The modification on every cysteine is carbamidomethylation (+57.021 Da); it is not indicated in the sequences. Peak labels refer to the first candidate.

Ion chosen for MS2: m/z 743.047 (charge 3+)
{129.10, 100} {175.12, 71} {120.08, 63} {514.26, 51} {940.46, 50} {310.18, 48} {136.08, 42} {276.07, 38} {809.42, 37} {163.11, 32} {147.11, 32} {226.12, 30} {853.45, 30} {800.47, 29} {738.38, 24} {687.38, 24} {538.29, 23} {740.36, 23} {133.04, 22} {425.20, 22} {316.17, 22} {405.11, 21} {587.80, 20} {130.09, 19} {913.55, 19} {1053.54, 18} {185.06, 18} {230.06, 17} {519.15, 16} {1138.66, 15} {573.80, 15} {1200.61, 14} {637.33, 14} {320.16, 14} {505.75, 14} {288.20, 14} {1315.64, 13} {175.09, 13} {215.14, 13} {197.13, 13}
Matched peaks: 175.12 -> y(1) +R; 637.33 -> y(5); 738.38 -> y(6) +T; 809.42 -> y(7) +A; 940.46 -> y(8) +M; 1053.54 -> y(9) +I; 1200.61 -> y(10) +F; 1315.64 -> y(11) +D; 514.26 -> b(9)++; 587.80 -> b(10)++ +F; 505.75 -> b(9)-NH3++; 320.16 -> int(TAF); 120.08 -> immonium F; 136.08 -> immonium Y
Best candidate: KTAFVVEHDFIMATYLADR [0.90]
Cleavages seen: 8 of 18; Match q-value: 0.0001; Observed mass: 2226.119 Da

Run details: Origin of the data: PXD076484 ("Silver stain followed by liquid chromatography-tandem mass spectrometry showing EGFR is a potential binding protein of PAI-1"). The sample under study is from Homo sapiens. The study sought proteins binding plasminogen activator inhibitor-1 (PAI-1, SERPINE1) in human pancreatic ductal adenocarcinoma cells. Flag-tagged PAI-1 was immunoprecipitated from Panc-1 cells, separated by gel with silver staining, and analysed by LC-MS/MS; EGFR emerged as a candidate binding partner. Recorded for this sample: strain: Panc-1; material: pancreatic ductal adenocarcinoma cells; treatment: pull-down with bait Flag-PAI-1; extract: anti-Flag immunoprecipitate. Digestion enzyme: trypsin. The spectra come from Q Exactive Plus, and fragmentation was by HCD.